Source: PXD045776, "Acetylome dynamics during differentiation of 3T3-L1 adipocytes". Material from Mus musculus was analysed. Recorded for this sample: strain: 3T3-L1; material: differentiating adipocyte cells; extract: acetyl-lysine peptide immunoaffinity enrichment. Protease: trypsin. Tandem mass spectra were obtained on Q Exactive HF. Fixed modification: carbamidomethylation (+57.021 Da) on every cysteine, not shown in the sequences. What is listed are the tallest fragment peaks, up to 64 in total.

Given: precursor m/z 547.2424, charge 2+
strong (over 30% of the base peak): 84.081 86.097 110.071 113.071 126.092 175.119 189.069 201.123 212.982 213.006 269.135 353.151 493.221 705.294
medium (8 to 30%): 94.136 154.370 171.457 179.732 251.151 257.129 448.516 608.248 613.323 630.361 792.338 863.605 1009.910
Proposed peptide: GMLSPDGTCR - 0.99
Formula: C42H72N14O16S2 | Theoretical neutral mass: 1092.4692 Da | Share of listed intensity explained: 38% | Bonds covered: 6 of 9 | Source protein: Fatty acid synthase (Fasn, P19096) | Species: Mus musculus | Measured neutral mass: 1092.470 Da | Order not fixed by the main ion series: G1-M2, G7-C9
Annotation:
  86.097 imm L/I
  175.119 y1
  189.069 b2
  353.151 y6++
  493.221 y4
  608.248 y5
  705.294 y6
  792.338 y7